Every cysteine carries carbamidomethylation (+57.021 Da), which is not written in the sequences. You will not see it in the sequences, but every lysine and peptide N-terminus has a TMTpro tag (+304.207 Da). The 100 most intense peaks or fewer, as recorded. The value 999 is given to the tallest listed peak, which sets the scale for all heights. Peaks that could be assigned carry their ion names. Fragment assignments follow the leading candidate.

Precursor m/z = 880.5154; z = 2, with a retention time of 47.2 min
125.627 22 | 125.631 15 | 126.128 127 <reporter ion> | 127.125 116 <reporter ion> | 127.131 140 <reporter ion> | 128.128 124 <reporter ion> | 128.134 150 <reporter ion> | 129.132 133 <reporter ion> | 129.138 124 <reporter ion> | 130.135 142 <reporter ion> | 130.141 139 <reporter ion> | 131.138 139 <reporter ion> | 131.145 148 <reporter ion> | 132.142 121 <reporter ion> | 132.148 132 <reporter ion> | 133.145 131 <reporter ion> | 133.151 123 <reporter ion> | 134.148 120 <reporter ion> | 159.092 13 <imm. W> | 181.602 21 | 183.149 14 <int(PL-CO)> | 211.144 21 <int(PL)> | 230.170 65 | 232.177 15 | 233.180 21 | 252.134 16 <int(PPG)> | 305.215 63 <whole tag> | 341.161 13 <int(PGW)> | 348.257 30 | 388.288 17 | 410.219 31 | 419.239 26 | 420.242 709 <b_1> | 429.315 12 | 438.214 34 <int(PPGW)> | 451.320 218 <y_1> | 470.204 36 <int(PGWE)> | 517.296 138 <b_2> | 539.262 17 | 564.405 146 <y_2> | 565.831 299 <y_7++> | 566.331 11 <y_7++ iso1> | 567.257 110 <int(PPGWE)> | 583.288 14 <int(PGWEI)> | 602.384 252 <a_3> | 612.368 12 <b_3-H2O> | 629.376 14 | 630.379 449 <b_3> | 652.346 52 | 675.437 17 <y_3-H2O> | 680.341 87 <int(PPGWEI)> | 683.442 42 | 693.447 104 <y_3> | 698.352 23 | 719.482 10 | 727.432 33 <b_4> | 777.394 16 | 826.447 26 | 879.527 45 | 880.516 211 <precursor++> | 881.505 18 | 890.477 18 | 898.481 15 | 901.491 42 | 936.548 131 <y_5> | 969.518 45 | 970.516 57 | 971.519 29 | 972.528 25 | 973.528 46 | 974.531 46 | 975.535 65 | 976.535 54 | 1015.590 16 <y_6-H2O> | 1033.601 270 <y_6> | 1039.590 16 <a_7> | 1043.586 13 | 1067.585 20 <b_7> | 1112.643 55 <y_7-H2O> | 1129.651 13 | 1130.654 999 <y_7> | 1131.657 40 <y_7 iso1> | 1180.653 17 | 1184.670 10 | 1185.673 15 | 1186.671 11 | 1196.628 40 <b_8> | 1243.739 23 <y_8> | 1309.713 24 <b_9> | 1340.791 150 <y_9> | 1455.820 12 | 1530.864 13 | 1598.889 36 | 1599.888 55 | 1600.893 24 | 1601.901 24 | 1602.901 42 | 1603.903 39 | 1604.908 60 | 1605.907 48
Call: DPLPPGWEIK 99%
Error: -0.2 ppm | Matched intensity: 83% | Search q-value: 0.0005 | Source protein: BAG family molecular chaperone regulator 3 (Bag3, Q9JLV1) | Position in protein: 22-31 | Protein's organism: Mus musculus | Residues whose order the peaks leave open: G6-W7

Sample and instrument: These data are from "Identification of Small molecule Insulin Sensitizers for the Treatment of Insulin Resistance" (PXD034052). Sample source (organism): Mus musculus. Recorded for this sample: multiplex: pooled TMTpro-16plex channels of mixed experimental conditions. For digestion, trypsin was used. For these measurements the instrument was Orbitrap Eclipse and fragmentation was done by HCD.